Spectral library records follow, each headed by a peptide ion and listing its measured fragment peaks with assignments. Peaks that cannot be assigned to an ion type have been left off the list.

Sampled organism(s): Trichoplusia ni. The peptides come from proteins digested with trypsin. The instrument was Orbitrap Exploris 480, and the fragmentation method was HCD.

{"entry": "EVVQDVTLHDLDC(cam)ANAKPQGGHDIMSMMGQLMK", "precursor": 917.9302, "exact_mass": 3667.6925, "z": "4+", "moz": [129.103, 147.114, 186.088, 200.141, 201.125, 211.109, 228.136, 229.120, 244.095, 278.155, 310.178, 328.189, 343.164, 391.240, 553.265, 571.276, 576.321, 592.251, 707.362, 834.058, 834.394, 838.402, 880.907, 925.437, 929.090, 944.952, 980.471, 1000.469, 1000.801, 1033.494, 1033.826, 1037.500, 1056.478, 1071.833, 1114.517, 1147.544, 1153.029, 1169.559, 1284.585, 1324.600, 1393.127, 1535.702, 1760.809], "RelativeIntensity": [34, 14, 6, 6, 100, 20, 14, 69, 11, 17, 11, 12, 23, 10, 7, 7, 13, 12, 14, 5, 10, 10, 47, 34, 19, 7, 6, 9, 21, 5, 14, 7, 33, 15, 10, 14, 6, 13, 14, 10, 9, 6, 20], "ann": ["y1-H2O", "y1", "internal AN", "internal AK", "a2", "b2-H2O", "internal VQ", "b2", "internal QD", "y2", "b3-H2O", "b3", "internal VQD", "y3", "b5-H2O", "b5", "y5", "internal PQGGHD", "y6", "b23^3", "b23^3+i", "y7", "y16^2", "y8", "y25^3", "y17^2", "y18^2", "y27^3", "y27^3+i", "y28^3", "y28^3+i", "y19^2", "y9", "y29^3", "y30^3", "y31^3", "y21^2", "y10", "y11", "y24^2", "y25^2", "y14", "y16"]}
Probability correct: 0.99

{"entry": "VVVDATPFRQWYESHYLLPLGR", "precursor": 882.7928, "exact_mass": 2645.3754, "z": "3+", "moz": [159.093, 171.151, 175.121, 199.145, 442.280, 484.790, 555.368, 668.448, 816.760, 831.511, 908.449, 968.581, 1031.541, 1032.047, 1055.609, 1117.593, 1118.088, 1175.102, 1175.597, 1224.633, 1225.138, 1274.156, 1678.842, 1679.838], "RelativeIntensity": [8, 74, 6, 69, 27, 11, 31, 35, 11, 44, 8, 9, 39, 55, 14, 32, 53, 36, 69, 52, 100, 7, 9, 13], "ann": ["imm W", "a2", "y1", "b2", "y4", "y8^2", "y5", "y6", "y20^3", "y7", "b15^2", "y8", "y16^2", "y16^2+i", "y9", "y18^2", "y18^2+i", "y19^2", "y19^2+i", "y20^2", "y20^2+i", "y21^2", "b14", "b14+i"]}
Probability correct: 0.90

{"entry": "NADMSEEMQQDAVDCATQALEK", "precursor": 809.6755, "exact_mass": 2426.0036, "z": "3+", "moz": [130.087, 147.114, 158.094, 169.062, 186.089, 215.104, 215.140, 219.045, 243.136, 244.094, 257.126, 258.146, 259.094, 260.108, 276.157, 301.116, 301.150, 315.132, 346.127, 371.142, 372.153, 389.152, 389.242, 432.157, 460.280, 501.180, 503.195, 519.190, 571.315, 588.339, 630.223, 648.234, 689.387, 759.265, 760.254, 760.425, 777.278, 863.435, 891.292, 908.320, 960.455, 978.463, 1036.377, 1077.532, 1148.566, 1263.601, 1279.470, 1374.633, 1391.657], "RelativeIntensity": [5, 12, 27, 8, 51, 7, 8, 5, 9, 16, 5, 7, 5, 11, 10, 30, 5, 8, 10, 8, 8, 6, 12, 13, 20, 7, 8, 11, 5, 12, 8, 8, 24, 7, 11, 15, 29, 33, 6, 10, 7, 100, 7, 38, 14, 18, 5, 6, 6], "ann": ["y1-NH3", "y1", "a2", "b2-NH3", "b2", "internal VD", "internal LE-CO", "internal DC", "internal LE", "internal QD", "internal QQ", "y2-H2O", "internal EE", "internal MQ", "y2", "b3", "internal ATQ", "internal QDA", "internal SEE", "internal EMQ-H2O", "internal QQD", "internal EMQ", "y3", "b4", "y4", "b5-H2O", "internal MQQD", "b5", "y5-NH3", "y5", "b6-H2O", "b6", "y6", "b7-H2O", "b7-NH3", "y7", "b7", "y8", "b8-NH3", "b8", "y9-H2O", "y9", "b9", "y10", "y11", "y12", "b11", "y13-NH3", "y13"]}
Probability correct: 0.99

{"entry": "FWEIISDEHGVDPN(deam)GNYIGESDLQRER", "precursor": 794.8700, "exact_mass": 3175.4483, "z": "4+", "moz": [120.082, 136.077, 159.093, 175.120, 215.140, 243.135, 267.110, 306.162, 316.131, 334.157, 351.208, 409.185, 452.237, 463.200, 469.171, 545.271, 576.284, 701.410, 719.675, 762.689, 768.879, 801.032, 826.393, 830.042, 865.914, 866.410, 867.737, 874.919, 905.432, 932.432, 948.447, 981.965, 1010.478, 1072.508, 1079.007, 1143.526, 1244.559, 1301.104, 1536.749, 1748.827], "RelativeIntensity": [40, 3, 13, 7, 8, 8, 3, 37, 7, 33, 7, 4, 4, 18, 3, 3, 3, 4, 12, 4, 40, 3, 9, 18, 7, 10, 18, 100, 16, 10, 18, 4, 27, 6, 9, 3, 9, 3, 3, 4], "ann": ["imm F", "imm Y", "imm W", "y1", "internal EI-CO", "internal EI", "internal EH", "a2", "internal WE", "b2", "y5^2", "internal HGVD", "y7^2", "b3", "internal SDEH", "y9^2", "b4", "y5", "y19^3", "y20^3", "y13^2", "y21^3", "y14^2", "y22^3", "y15-H2O^2", "y15-NH3^2", "y23^3", "y15^2", "y24^3", "y16^2", "y25^3", "y17^2", "y18^2", "y9-NH3", "y19^2", "y20^2", "y22^2", "y23^2", "y13", "y15"]}
Probability correct: 0.99